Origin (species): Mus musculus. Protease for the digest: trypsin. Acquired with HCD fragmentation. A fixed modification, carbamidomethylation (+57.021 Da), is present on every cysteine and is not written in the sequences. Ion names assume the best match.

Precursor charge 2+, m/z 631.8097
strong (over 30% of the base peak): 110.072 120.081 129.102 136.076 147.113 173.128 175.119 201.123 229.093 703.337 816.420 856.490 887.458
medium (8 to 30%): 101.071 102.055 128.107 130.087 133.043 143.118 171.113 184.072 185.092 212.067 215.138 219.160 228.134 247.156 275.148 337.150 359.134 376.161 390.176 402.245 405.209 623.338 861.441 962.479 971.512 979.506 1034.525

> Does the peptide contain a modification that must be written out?
No.

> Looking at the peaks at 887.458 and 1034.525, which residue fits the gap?
Observed 147.067, residue mass 147.068, matched to phenylalanine (F).

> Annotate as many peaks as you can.
175.119 y1 +R; 402.245 y4 +GGL; 703.337 y7 +GED; 816.420 y8 +L; 887.458 y9 +A; 1034.525 y10 +F; 229.093 b2 +NN; 376.161 b3 +F; 212.067 b2-NH3; 359.134 b3-NH3; 228.134 internal-GGL; 102.055 imm E; 120.081 imm F

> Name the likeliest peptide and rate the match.
* NNFALGEDGGLR [secure]

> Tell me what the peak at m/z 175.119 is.
The identity of the m/z 175.119 peak is y1: the last residue (R), charge 1+.

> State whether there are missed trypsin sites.
No missed sites.

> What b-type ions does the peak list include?
b2 and b3.

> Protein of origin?
Pyridine nucleotide-disulfide oxidoreductase domain-containing protein 1 (Pyroxd1, Q3TMV7), residues 328 to 339.